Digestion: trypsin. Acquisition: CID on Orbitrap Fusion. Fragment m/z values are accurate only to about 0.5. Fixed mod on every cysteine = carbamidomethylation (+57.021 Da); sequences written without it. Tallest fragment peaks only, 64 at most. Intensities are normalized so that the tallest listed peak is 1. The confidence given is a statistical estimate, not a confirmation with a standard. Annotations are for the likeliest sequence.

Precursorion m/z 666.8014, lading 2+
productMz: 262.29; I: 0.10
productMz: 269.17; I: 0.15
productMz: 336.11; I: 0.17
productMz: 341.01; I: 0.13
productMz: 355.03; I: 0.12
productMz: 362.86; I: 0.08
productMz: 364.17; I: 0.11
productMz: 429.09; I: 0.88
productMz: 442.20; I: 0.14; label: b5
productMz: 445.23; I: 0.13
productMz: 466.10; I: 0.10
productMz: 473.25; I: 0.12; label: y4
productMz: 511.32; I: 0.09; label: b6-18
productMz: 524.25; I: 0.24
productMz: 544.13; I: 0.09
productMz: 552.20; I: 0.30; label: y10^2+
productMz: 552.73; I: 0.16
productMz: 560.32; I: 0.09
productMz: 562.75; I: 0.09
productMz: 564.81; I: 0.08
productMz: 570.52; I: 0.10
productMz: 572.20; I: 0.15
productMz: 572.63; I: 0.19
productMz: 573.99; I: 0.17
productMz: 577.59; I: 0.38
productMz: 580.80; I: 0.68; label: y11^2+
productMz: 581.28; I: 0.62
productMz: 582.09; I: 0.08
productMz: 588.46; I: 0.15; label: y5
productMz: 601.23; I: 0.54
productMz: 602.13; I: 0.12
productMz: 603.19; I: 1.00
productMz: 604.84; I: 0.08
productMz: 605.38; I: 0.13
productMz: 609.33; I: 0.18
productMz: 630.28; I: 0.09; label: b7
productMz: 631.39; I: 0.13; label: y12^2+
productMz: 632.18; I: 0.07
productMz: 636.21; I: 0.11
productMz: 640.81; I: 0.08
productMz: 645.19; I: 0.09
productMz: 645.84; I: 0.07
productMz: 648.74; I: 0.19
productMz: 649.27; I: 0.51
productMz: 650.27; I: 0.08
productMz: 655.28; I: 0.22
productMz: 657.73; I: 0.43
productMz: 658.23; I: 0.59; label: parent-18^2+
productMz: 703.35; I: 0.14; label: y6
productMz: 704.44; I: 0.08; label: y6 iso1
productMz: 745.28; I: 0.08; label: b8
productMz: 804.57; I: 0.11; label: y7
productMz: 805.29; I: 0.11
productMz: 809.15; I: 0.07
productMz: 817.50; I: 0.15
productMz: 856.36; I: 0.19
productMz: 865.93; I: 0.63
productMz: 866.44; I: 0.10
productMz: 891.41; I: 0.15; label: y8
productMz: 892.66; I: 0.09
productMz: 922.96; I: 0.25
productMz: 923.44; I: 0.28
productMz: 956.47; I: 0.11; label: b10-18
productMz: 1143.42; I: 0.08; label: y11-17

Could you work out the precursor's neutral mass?
That works out to 1331.588 Da: (m/z − 1.00728) × 2.

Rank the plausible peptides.
ATGPDSTDDNLAR
Chance of being right: 0.99